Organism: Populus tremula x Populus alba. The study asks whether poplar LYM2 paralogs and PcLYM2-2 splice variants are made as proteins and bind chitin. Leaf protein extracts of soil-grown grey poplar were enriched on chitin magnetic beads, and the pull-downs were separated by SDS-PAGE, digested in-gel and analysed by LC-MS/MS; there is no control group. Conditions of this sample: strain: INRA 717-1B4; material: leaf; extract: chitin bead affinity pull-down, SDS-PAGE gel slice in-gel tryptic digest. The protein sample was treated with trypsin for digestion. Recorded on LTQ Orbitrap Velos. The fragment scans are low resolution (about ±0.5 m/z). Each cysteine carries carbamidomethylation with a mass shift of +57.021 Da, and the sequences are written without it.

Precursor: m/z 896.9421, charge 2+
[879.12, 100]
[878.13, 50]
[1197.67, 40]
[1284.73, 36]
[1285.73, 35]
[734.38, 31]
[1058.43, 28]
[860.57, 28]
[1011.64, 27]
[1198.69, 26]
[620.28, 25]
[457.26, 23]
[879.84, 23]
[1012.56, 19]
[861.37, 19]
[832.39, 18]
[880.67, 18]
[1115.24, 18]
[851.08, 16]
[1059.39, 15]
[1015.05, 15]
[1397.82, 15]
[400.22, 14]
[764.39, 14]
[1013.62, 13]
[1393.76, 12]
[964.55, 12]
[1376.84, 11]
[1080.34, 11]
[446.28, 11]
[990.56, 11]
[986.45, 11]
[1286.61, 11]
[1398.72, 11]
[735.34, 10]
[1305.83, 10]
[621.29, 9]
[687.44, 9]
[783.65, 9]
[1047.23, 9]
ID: GPLQLSWNYNYGPAGR
Estimated probability: 0.50
Close rivals: GPIQLSWNYNYGPAGR (0.50)
These differ only by I and L, which have the same mass.
Ion assignments (top candidate): y4 = 400.22, y5 = 457.26, y6 = 620.28, y6 isotope = 621.29, y7 = 734.38, y7 isotope = 735.34, b7-H2O = 764.39, y9 = 1011.64, y9 isotope = 1012.56, y10 = 1197.67, y10 isotope = 1198.69, y11 = 1284.73, y11 isotope = 1285.73, b12 = 1393.76, y12 = 1397.82, y12 isotope = 1398.72